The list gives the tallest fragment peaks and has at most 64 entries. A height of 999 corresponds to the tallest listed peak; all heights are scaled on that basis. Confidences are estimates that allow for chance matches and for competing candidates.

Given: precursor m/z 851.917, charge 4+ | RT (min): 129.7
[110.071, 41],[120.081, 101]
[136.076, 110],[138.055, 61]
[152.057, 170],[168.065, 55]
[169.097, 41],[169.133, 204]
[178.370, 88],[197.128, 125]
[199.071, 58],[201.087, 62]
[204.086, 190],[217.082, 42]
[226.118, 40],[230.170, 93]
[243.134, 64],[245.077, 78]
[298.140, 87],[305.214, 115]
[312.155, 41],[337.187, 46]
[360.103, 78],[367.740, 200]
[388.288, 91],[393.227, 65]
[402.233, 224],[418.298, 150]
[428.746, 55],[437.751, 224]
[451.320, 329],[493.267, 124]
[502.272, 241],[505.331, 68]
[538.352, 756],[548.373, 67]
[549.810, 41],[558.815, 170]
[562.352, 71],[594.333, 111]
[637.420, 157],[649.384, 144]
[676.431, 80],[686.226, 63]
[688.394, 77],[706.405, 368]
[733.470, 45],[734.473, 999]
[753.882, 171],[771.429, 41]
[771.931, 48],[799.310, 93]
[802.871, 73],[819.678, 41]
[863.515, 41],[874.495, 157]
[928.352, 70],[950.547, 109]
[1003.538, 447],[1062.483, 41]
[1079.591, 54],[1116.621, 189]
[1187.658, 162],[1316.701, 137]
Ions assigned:
169.097  internal PA
169.133  internal PV-CO
197.128  internal PV
199.071  internal ES-H2O
201.087  internal AE
217.082  internal ES
226.118  internal GPA
243.134  internal EL
245.077  internal ED
298.140  internal PAE
305.214  intact tag
360.103  internal EDD
367.740  y4 2+
418.298  b1
451.320  y1
505.331  b2
538.352  y2
562.352  b3
637.420  y3
649.384  b4
688.394  b5-H2O
706.405  b5
734.473  y4
863.515  y5
874.495  b7
950.547  y6
1003.538  b8
1079.591  y7
1116.621  b9
1187.658  b10
1316.701  b11
Match: (tmtpro)-LSGSGPAELAELS(ph)AGEDDELESEPVSK(tmtpro)
Chance of being right: 99%
Other possibilities: none
Formula: C129[13C]14H233N30[15N]4O58P
Calculated monoisotopic mass: 3403.6417 Da
Intensity explained: 64%
Backbone bonds with an ion: 17 of 26
Protein's organism: Mus musculus
Order taken from the database: P6-A7, L12-L20

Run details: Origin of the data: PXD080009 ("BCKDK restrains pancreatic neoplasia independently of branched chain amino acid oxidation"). Species sampled: Mus musculus. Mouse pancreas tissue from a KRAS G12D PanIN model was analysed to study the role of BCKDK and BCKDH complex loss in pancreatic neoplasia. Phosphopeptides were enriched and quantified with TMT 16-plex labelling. Pancreas ground under liquid nitrogen, lysed with SDC, S-trap tryptic digestion, TMTpro 16-plex labelling, Fe-NTA phosphopeptide enrichment, nanoLC Orbitrap Fusion Lumos with FAIMS, DDA hrMS2. Experimental condition: material: pancreas tissue; extract: phosphopeptide enrichment (Fe-NTA). Proteins were proteolysed with trypsin. Data were collected with HCD fragmentation on Orbitrap Fusion Lumos.